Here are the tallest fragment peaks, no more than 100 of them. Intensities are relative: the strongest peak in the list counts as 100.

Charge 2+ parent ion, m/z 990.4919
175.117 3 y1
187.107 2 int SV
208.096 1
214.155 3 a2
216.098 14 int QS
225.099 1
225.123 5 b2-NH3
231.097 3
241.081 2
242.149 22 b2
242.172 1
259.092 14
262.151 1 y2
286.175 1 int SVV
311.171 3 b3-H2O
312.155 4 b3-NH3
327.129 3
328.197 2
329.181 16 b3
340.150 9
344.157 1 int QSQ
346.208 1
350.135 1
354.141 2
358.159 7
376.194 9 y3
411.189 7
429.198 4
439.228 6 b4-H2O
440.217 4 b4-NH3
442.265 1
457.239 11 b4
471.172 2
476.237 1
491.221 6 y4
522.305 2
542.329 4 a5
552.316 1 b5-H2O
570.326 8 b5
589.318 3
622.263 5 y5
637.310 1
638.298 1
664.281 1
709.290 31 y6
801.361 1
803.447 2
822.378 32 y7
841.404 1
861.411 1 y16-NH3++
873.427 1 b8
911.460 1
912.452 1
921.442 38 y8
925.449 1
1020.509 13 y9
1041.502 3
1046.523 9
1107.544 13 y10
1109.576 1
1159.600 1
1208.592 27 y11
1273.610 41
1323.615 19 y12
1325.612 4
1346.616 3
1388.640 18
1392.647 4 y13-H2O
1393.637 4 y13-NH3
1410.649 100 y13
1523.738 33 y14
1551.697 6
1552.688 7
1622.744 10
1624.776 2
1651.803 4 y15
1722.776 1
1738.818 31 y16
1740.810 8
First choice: LQSQISDTSVVLSMDNSR
Confidence: 0.99
Alternative assignments: none
PTMs: none; Measured neutral mass: 1978.969 Da; Specificity: one end was not made by the enzyme; Stretches of unproven order: L1-Q2

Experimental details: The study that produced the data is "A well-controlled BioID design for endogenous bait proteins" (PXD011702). Species sampled: Homo sapiens. Sample conditions: strain: HCT116; material: cells; treatment: doxorubicin and biotin; dose: doxorubicin 1 µM; biotin 50 µM; time: 24 h; medium: McCoy's 5A with dialyzed FBS; extract: streptavidin enrichment of biotinylated proteins. enzyme=trypsin. Recorded on Q Exactive. The software merged each recognised isotope cluster into one peak at charge 1.